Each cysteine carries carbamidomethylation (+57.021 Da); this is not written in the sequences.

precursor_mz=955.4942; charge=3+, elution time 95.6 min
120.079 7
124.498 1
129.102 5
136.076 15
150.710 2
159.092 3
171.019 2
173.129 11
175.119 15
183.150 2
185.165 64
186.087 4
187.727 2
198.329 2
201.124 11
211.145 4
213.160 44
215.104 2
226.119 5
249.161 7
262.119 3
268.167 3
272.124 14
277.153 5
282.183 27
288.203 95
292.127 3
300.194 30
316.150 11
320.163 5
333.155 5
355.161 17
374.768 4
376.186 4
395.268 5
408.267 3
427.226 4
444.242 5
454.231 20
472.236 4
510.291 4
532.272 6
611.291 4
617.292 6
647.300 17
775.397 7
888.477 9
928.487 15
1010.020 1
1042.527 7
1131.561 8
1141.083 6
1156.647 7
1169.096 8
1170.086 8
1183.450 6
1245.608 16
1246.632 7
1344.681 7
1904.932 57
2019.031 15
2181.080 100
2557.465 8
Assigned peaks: 175.119 y_1 | 288.203 y_2 | 532.272 y_4 | 647.300 y_5 | 775.397 y_6 | 888.477 y_7 | 1131.561 y_9 | 1245.608 y_10 | 1344.681 y_11 | 1904.932 y_16 | 2181.080 y_18 | 1169.096 y_20++ | 213.160 b_2 | 300.194 b_3 | 282.183 b_3-H2O | 395.268 b_4-H2O | 510.291 b_5-H2O | 185.165 a_2 | 173.129 internal LS-CO | 186.087 internal AN | 201.124 internal LS | 215.104 internal DV | 249.161 internal YI-CO | 262.119 internal NF | 272.124 internal DGV | 277.153 internal YI | 316.150 internal SLD | 320.163 internal GVY | 333.155 internal ANF | 376.186 internal FLD | 120.079 F immonium | 136.076 Y immonium
Assignment: VLSLDGVYIANFLDVNNEIKDEDLR (confidence 99%)
Modifications: none | Formula: C127H202N32O43 | Error: +0.1 ppm | Bonds covered: 14 of 24 | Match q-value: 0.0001 | Precursor neutral mass: 2863.461 Da | Order not fixed by the main ion series: V1-L2, L4-D5, G6-V7, Y8-I9, A10-D14, N17-E18, E22-D23

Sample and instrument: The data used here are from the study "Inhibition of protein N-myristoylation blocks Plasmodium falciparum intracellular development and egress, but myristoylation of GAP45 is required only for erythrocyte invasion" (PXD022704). Sample: Plasmodium falciparum 3D7. Experimental condition: strain: 3D7; material: schizont-stage parasites (saponin-lysed infected erythrocytes); treatment: vehicle (DMSO); time: 11 hours labelling, 34 to 45 hours post-invasion; medium: RPMI 1640 with Albumax II; extract: YnMyr-labelled proteins, neutravidin enriched. The enzyme used for digestion was trypsin. Data were collected on Q Exactive.